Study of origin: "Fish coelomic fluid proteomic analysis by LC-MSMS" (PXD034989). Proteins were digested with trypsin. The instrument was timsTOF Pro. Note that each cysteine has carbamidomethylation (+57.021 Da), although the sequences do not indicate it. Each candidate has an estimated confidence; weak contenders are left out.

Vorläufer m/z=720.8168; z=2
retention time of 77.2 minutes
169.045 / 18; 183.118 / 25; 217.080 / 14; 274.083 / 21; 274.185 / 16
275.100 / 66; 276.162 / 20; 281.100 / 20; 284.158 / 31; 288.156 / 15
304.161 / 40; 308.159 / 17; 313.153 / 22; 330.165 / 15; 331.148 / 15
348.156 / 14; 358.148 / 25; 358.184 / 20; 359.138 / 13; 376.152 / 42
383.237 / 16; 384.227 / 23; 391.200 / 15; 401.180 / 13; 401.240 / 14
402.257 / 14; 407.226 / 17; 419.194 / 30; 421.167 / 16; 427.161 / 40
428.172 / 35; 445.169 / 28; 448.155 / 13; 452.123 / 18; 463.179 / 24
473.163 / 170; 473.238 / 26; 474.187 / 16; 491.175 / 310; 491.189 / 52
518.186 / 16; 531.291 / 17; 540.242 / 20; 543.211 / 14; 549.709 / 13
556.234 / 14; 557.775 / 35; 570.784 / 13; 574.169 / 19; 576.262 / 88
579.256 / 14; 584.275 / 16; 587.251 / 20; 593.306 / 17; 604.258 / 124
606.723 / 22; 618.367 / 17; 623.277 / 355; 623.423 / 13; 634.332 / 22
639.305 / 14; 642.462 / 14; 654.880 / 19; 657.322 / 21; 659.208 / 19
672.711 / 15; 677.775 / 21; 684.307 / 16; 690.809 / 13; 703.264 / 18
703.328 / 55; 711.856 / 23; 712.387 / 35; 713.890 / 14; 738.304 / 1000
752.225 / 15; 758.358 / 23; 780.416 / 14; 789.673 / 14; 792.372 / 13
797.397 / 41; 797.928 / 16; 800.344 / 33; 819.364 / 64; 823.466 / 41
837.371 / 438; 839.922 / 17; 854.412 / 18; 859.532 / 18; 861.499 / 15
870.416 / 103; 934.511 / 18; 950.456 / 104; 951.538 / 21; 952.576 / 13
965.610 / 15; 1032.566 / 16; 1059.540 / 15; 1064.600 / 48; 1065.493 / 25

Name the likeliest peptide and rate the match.
[Gln->pyro-Glu]-QYTDLVDGFDER - secure

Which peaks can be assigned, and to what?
{"304.161": "y2", "623.277": "y5", "738.304": "y6", "837.371": "y7", "950.456": "y8", "1065.493": "y9", "275.100": "b2", "376.152": "b3", "491.175": "b4", "604.258": "b5", "703.328": "b6", "401.180": "y3-H2O", "819.364": "y7-H2O", "473.163": "b4-H2O", "800.344": "b7-H2O", "348.156": "a3", "463.179": "a4", "576.262": "a5", "217.080": "int(TD)", "330.165": "int(TDL)", "419.194": "int(VDGF)"}

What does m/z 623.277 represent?
Peak m/z 623.277 -> y5: the last 5 residues (GFDER), charge 1+.

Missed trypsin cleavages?
None were missed.